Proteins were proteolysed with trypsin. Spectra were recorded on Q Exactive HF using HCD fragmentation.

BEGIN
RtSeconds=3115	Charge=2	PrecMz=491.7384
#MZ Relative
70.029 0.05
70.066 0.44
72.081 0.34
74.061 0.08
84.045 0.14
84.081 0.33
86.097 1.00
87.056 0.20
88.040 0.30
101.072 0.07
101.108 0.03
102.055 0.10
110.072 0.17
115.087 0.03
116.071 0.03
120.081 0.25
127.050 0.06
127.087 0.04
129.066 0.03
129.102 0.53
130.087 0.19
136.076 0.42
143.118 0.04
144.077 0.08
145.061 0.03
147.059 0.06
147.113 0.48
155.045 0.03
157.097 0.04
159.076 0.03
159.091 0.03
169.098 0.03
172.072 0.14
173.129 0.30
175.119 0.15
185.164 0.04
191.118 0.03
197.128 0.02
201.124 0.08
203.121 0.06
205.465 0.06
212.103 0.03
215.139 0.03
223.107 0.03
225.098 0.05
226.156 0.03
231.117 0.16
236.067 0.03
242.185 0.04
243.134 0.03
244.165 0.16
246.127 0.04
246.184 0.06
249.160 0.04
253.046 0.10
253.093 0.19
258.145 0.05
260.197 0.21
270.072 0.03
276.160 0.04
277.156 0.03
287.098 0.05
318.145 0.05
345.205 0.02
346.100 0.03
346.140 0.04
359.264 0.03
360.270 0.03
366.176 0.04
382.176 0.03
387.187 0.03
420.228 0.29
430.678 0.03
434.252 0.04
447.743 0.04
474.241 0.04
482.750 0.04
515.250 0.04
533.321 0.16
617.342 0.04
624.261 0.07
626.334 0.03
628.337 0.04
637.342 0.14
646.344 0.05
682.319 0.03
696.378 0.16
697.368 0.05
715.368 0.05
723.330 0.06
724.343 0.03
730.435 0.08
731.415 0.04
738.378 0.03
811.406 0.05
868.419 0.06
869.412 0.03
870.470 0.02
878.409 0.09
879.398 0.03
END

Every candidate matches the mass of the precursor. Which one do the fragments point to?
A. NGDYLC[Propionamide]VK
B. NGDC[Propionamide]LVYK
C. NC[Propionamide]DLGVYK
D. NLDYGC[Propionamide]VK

Selected: A, NGDYLC[Propionamide]VK.

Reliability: strong
Peak annotations:
86.097	imm(L/I)
129.102	y1-18
147.113	y1
136.076	imm(Y)
72.081	imm(V)
84.081	imm(K-17)
88.040	imm(D)
420.228	y3
87.056	a1
130.087	y1-17
696.378	y5
533.321	y4
172.072	b2
144.077	a2
246.184	y2
868.419	y7
811.406	y6
287.098	b3
155.045	b2-17
270.072	b3-17
101.108	imm(K)